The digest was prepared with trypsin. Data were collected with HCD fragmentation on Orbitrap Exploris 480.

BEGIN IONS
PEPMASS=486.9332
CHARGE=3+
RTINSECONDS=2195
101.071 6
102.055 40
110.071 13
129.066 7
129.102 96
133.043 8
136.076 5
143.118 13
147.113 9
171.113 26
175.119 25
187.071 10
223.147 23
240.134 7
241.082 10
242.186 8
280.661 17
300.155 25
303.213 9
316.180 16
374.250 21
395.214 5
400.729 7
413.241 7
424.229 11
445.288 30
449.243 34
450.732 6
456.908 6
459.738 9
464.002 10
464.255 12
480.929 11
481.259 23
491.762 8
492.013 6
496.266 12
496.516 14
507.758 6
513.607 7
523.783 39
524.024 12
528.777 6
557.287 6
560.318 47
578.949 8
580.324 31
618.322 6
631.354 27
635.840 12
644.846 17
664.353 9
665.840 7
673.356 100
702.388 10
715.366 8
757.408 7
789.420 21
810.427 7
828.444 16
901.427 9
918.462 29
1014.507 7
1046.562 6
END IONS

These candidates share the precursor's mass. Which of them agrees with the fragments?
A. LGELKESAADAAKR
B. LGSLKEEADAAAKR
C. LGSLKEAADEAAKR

LGELKESAADAAKR, option A. b and y ions with a match: 26 for A, 15 for B and 10 for C.

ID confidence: high
What each peak is: imm. E 102.055 | a2 143.118 | b2 171.113 | y1 175.119 | GE internal 187.071 | y4++ 223.147 | LK internal 242.186 | y5++ 280.661 | b3 300.155 | y2 303.213 | y6++ 316.180 | y3 374.250 | y8++ 395.214 | b4 413.241 | y4 445.288 | y13+++ 449.243 | y9-H2O++ 450.732 | y9++ 459.738 | p-H2O+++ 480.929 | p-NH3+++ 481.259 | b10++ 507.758 | y10++ 523.783 | y5 560.318 | y11++ 580.324 | y6 631.354 | y12-H2O++ 635.840 | y12++ 644.846 | y13-H2O++ 664.353 | y13++ 673.356 | y7 702.388 | b7 757.408 | y8 789.420 | b8-H2O 810.427 | b8 828.444 | y9 918.462 | b10 1014.507 | y10 1046.562